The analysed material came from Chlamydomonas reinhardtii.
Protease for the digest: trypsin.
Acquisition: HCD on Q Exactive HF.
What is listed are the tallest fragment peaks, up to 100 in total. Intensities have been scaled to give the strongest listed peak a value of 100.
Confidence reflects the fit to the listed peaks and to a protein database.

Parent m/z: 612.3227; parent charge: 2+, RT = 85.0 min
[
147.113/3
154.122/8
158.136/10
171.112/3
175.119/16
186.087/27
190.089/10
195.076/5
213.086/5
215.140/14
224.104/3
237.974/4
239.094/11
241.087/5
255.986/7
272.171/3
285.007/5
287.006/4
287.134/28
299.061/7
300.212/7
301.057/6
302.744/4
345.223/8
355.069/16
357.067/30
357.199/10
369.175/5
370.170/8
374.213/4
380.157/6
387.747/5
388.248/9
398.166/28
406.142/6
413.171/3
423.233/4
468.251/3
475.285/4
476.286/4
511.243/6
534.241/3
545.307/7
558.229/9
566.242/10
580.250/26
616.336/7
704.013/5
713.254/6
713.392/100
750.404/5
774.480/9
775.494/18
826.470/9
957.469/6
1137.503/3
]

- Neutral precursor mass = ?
  The expression (m/z − 1.00728) × 2 evaluates to 1222.631 Da.

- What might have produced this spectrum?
  [Gln->pyro-Glu]-QTGQLPAAEVAR
Posterior probability: 99%
Close rivals: none close

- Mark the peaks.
  y1 at 175.119 | y3 at 345.223 | y5 at 545.307 | y6 at 616.336 | y7 at 713.392 | y7(2+) at 357.199 | y8 at 826.470 | b2 at 213.086 | b4 at 398.166 | b5 at 511.243 | b2-H2O at 195.076 | b4-H2O at 380.157 | a4 at 370.170 | int. TGQ at 287.134 | int. PAAE at 369.175